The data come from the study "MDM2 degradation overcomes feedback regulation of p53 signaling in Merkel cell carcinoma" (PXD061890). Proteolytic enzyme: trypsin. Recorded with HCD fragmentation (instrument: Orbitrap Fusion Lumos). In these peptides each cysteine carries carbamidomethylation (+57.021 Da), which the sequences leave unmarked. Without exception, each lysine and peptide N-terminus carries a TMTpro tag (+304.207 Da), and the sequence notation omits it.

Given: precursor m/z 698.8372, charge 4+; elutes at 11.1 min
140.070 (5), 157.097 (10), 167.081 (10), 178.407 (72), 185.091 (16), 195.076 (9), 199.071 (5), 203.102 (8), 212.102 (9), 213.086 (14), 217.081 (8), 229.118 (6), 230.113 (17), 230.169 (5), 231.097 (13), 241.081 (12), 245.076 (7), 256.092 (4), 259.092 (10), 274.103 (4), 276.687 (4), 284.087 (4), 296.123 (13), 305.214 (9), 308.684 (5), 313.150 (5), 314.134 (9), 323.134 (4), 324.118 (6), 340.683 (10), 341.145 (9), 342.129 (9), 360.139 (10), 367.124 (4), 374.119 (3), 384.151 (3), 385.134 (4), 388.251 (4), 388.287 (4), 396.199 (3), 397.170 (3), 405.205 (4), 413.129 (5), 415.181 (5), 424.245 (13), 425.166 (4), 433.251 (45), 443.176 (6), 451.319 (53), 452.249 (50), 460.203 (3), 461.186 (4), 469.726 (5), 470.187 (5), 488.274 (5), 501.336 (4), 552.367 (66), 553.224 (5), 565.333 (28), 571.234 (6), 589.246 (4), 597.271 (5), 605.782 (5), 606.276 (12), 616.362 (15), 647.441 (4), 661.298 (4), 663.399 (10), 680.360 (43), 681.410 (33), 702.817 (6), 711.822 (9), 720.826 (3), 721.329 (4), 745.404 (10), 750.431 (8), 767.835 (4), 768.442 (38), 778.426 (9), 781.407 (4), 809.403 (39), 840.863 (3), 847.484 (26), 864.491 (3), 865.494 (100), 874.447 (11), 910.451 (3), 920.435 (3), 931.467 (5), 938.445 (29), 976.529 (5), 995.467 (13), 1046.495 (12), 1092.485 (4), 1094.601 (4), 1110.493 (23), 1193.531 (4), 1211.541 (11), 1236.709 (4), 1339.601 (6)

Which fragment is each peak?
451.319 is y1+; 552.367 is y2+; 276.687 is y2++; 681.410 is y3+; 768.442 is y4+; 865.494 is y5+; 433.251 is y5++; 1094.601 is y7+; 452.249 is b1+; 565.333 is b2+; 680.360 is b3+; 809.403 is b4+; 938.445 is b5+; 995.467 is b6+; 1110.493 is b7+; 1211.541 is b8+; 1339.601 is b9+; 663.399 is y3-H2O+; 750.431 is y4-H2O+; 847.484 is y5-H2O+; 424.245 is y5-H2O++; 976.529 is y6-NH3+; 488.274 is y6-H2O++; 501.336 is b2-CH4SO+; 616.362 is b3-CH4SO+; 745.404 is b4-CH4SO+; 874.447 is b5-CH4SO+; 920.435 is b5-H2O+; 931.467 is b6-CH4SO+; 1046.495 is b7-CH4SO+; 1092.485 is b7-H2O+; 1193.531 is b8-H2O+; 781.407 is a4+; 910.451 is a5+; 157.097 is int. PS-CO; 167.081 is int. PS-H2O; 185.091 is int. PS; 199.071 is int. DT-H2O; 203.102 is int. TE-CO; 212.102 is int. TQ-H2O; 213.086 is int. TE-H2O; 217.081 is int. DT; 229.118 is int. LD; 230.113 is int. TQ; 231.097 is int. TE; 241.081 is int. EE-H2O; 245.076 is int. DE; 256.092 is int. GDT-H2O; 259.092 is int. EE; 274.103 is int. GDT; 296.123 is int. PSE-H2O; 313.150 is int. QPS; 314.134 is int. PSE; 342.129 is int. TEE-H2O; 360.139 is int. TEE; 374.119 is int. DEE; 415.181 is int. PSET; 460.203 is int. TQTE; 461.186 is int. TEET; 305.214 is intact tag

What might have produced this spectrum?
M(+15.99)LDEEGDTQTEETQPSETK, 0.99

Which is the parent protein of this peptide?
Eukaryotic translation initiation factor 2 subunit 2 (EIF2S2, P20042), residues 24 to 42.

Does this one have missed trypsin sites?
The peptide contains none.

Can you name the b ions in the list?
b1, b2, b3, b4, b5, b6, b7, b8 and b9.

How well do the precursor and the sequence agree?
That is an error of -0.2 ppm, since the calculated m/z is 698.8373.